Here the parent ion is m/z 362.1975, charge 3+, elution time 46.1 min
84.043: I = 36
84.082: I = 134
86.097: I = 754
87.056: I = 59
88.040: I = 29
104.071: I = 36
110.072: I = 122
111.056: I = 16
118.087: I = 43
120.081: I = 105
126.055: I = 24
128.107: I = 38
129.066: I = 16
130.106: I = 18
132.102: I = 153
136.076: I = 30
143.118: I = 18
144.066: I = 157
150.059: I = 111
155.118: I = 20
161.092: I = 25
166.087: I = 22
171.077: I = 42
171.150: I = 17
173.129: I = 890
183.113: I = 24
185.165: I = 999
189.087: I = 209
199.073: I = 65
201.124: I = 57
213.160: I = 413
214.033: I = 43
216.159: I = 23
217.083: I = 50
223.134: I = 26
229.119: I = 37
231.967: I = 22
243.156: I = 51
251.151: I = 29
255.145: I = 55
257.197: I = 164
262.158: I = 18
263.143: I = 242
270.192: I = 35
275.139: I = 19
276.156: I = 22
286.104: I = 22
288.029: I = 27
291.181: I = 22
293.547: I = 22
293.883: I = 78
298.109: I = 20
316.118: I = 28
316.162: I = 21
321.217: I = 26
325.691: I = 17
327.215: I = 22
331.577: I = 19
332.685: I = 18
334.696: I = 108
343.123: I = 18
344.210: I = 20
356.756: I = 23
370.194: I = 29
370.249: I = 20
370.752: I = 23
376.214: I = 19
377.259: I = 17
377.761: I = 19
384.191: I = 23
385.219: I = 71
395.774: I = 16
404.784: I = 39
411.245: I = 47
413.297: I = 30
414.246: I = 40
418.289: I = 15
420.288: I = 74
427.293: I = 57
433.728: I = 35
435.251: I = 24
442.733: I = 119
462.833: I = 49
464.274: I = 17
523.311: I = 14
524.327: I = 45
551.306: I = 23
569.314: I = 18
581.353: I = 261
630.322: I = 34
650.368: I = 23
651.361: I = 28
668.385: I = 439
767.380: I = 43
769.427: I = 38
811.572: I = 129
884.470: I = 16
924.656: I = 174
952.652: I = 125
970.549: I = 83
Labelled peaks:
118.087,y(1)
255.145,y(2)
411.245,y(3)
524.327,y(4)
581.353,y(5)
291.181,y(5)^2+
668.385,y(6)
334.696,y(6)^2+
769.427,y(7)
385.219,y(7)^2+
884.470,y(8)
442.733,y(8)^2+
201.124,b(2)
650.368,y(6)-18
651.361,y(6)-17
325.691,y(6)-18^2+
376.214,y(7)-18^2+
433.728,y(8)-18^2+
183.113,b(2)-18
173.129,a(2)
327.215,internal-GLR
414.246,internal-SGLR
464.274,internal-GLRH
86.097,imm(L/I)
88.040,imm(D)
110.072,imm(H)
Possible sequences: {"SLDTSGLRHV": 0.99}
Elemental formula: C45H77N15O16; Share of listed intensity explained: 40%; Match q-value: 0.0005; Protein match: Major centromere autoantigen B (CENPB, P07199); Taxon: Homo sapiens

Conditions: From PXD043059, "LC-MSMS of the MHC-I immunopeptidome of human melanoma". This one is from Homo sapiens. Which protease was used? None; the peptides were measured undigested. The instrument in this experiment was orbitrap.